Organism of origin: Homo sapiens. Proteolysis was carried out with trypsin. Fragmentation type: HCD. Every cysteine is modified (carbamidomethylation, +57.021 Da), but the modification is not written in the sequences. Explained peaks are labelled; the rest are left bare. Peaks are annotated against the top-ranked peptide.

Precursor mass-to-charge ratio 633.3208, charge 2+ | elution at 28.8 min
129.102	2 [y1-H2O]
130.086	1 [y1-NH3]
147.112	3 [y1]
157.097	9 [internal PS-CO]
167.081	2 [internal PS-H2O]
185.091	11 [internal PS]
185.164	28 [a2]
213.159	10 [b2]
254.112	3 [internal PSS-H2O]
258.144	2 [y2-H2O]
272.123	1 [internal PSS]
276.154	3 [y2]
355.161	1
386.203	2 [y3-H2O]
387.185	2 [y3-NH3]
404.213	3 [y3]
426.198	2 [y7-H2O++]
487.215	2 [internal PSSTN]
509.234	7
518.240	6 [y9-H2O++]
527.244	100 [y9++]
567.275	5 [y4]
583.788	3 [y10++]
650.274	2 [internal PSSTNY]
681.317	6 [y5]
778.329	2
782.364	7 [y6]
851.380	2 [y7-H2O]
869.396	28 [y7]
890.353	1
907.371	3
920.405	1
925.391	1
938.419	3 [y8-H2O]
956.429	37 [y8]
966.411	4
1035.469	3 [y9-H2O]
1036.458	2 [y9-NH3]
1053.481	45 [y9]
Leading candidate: VLPSSTNYQEK
Est. probability: 0.99
Intensity explained: 94%
Protein match: MORC family CW-type zinc finger protein 1 (MORC1, Q86VD1)
Organism: Homo sapiens